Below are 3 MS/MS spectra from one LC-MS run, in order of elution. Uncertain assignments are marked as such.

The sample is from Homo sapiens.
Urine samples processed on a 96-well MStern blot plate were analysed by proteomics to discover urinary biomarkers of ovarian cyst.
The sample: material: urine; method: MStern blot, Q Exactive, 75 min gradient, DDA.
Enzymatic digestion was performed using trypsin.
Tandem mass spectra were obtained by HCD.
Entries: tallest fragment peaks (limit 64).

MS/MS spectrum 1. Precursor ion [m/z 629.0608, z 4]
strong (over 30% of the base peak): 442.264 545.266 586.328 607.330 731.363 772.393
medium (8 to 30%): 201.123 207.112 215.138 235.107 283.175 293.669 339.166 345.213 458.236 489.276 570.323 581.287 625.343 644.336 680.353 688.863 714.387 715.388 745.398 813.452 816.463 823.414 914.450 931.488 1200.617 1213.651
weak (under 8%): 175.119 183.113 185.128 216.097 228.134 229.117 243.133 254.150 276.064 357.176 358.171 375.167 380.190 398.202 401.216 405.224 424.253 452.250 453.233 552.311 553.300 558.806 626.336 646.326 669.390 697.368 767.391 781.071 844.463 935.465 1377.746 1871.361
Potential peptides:
1. IASFSQNC[Carbamidomethyl]DIYPGKDFVQPPTK via the M+1 peak | 90%
Chemical formula: C113H170N28O35S
Bonds covered: 11 of 21
Precursor neutral mass: 2512.214 Da (M+1 peak)
Residues whose order the peaks leave open: I1-A2, S3-D9, G13-K14, P20-K22
Peak identities: 442.264 -> y4 | 607.330 -> y11^2 | 545.266 -> int(PGKDF) | 644.336 -> int(PGKDFV) | 1213.651 -> y11 | 931.488 -> y8 | 688.863 -> y12^2 | 345.213 -> y3 | 816.463 -> y7 | 680.353 -> y12-17^2 | 283.175 -> int(PGK) | 914.450 -> y8-17 | 745.398 -> y13^2 | 570.323 -> y5 | 424.253 -> y4-18 | 669.390 -> y6 | 558.806 -> y10^2 | 405.224 -> y11^3 | 254.150 -> b3-18 | 185.128 -> b2 | 398.202 -> int(PGKD) | 553.300 -> y5-17 | 552.311 -> y5-18 | 401.216 -> b4-18

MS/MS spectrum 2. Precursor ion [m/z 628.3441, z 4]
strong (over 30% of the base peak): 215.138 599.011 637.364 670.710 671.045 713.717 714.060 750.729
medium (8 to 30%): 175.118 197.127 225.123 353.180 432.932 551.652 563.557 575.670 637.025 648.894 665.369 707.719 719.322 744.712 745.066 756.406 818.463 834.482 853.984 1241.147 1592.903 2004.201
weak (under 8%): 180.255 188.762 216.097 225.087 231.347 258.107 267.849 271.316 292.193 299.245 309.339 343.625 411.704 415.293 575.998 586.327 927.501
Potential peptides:
1. ELQETNAALQDVRELLRQQVR via the M+1 peak | 90%
Chemical formula: C105H181N35O36
Bonds covered: 8 of 20
Precursor neutral mass: 2509.347 Da (M+1 peak)
Residues whose order the peaks leave open: E1-L2, L9-D11, V12-V20
Peak identities: 671.045 -> y17^3+i | 713.717 -> y18^3 | 637.364 -> y16^3+i | 670.710 -> y17^3 | 215.138 -> a2 | 599.011 -> y15^3 | 637.025 -> y16^3 | 353.180 -> b3-18 | 756.406 -> y19^3 | 432.932 -> y10^3 | 225.123 -> b2-18 | 175.118 -> y1 | 551.652 -> y13^3 | 818.463 -> y13-17^2 | 853.984 -> y14-17^2 | 648.894 -> y10^2 | 258.107 -> int(QE) | 216.097 -> int(TN)

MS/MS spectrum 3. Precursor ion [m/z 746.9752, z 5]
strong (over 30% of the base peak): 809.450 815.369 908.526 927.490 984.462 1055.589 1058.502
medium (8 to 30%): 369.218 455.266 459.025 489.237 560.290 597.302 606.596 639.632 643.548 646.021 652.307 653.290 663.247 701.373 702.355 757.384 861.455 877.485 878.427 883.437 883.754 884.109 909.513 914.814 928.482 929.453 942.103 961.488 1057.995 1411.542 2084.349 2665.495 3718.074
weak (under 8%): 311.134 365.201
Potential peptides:
1. VDQNKLKEPISSYIFFC[Carbamidomethyl]FPHIHTIYYGEQR via the M+1 peak | 45%
2. VDQN[Deamidated]KLKEPISSYIFFC[Carbamidomethyl]FPHIHTIYYGEQR | 10%
3. VDQ[Deamidated]NKLKEPISSYIFFC[Carbamidomethyl]FPHIHTIYYGEQR | 5%
Precursor neutral mass: 3729.840 Da (M+1 peak)
Peak identities for the first candidate: 809.450 -> b7-17 | 1058.502 -> y16^2+i | 815.369 -> y6 | 984.462 -> y15^2 | 1057.995 -> y16^2 | 652.307 -> y5 | 757.384 -> y12^2 | 489.237 -> y4